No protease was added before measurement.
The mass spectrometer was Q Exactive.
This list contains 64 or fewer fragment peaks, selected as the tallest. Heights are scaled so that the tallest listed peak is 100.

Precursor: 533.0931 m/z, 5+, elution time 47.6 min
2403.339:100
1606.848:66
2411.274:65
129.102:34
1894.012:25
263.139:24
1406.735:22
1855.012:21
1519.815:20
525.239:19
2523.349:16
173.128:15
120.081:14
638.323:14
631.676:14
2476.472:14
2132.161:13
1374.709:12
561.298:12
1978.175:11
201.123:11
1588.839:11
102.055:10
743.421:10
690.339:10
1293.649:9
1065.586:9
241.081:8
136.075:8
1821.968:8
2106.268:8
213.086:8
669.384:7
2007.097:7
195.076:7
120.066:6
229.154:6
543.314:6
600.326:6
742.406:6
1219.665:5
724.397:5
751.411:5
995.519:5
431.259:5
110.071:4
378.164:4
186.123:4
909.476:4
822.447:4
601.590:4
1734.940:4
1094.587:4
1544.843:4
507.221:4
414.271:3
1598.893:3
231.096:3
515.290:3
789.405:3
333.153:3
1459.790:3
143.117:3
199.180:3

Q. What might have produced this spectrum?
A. EEGARLLASKSLLNRYAVEGRDLT
How sure: 0.99

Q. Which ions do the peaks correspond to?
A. 102.055 a1 | 120.066 y1 | 136.075 Y immonium | 173.128 internal-SL-CO | 201.123 internal-SL | 231.096 a2 | 241.081 b2-H2O | 525.239 b5-H2O | 561.298 y5 | 631.676 y17^3 | 638.323 b6-H2O | 690.339 y6 | 751.411 b7-H2O | 789.405 y7 | 822.447 b8-H2O | 909.476 b9-H2O | 1293.649 y11 | 1406.735 y12 | 1519.815 y13 | 1588.839 y14-H2O | 1606.848 y14 | 1734.940 y15 | 1821.968 y16 | 1855.012 b17-H2O | 2403.339 y22 | 2411.274 b22-H2O

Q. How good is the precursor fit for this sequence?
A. The error is +1.7 ppm, given a calculated m/z of 533.0922.

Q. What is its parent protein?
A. Translocon-associated protein subunit beta (Ssr2, Q9CPW5), residues 18 to 41.

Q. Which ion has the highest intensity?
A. The m/z 2403.339 peak is y22, meaning the last 22 residues (GARLLASKSLLNRYAVEGRDLT), charge 1+.